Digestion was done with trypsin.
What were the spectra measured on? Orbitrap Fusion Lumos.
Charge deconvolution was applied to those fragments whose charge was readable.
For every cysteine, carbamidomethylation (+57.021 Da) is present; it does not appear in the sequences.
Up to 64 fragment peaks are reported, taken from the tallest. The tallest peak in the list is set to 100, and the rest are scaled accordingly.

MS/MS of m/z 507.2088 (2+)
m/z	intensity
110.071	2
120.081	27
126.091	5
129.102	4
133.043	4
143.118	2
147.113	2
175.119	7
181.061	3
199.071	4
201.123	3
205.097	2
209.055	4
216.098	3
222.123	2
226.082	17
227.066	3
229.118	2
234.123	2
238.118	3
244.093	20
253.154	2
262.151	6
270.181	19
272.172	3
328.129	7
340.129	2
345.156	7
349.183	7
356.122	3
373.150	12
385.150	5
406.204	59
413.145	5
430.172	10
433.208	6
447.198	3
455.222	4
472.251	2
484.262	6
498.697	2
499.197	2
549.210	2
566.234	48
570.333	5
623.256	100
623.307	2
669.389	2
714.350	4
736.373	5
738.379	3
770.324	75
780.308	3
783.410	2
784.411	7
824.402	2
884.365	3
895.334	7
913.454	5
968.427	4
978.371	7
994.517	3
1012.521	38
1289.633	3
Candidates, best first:
1. ENFGCGSSR, 99%
PTMs: only the fixed ones | Chemical formula: C39H60N14O16S | Theoretical neutral mass: 1012.4032 Da | Error: -0.2 ppm | Matched intensity: 66% | Backbone bonds with an ion: 8 of 8 | Stretches of unproven order: none
Peak labels: 623.256 (y6); 770.324 (y7); 406.204 (y4); 566.234 (y5); 120.081 (immonium F); 244.093 (b2); 226.082 (b2-H2O); 373.150 (b3-H2O); 430.172 (b4-H2O); 349.183 (y3); 175.119 (y1); 262.151 (y2); 133.043 (immonium C(cam)); 227.066 (b2-NH3); 216.098 (a2); 884.365 (y8); 499.197 (precursor-NH3²⁺ isotope); 498.697 (precursor-NH3²⁺); 549.210 (y5-NH3); 205.097 (internal FG)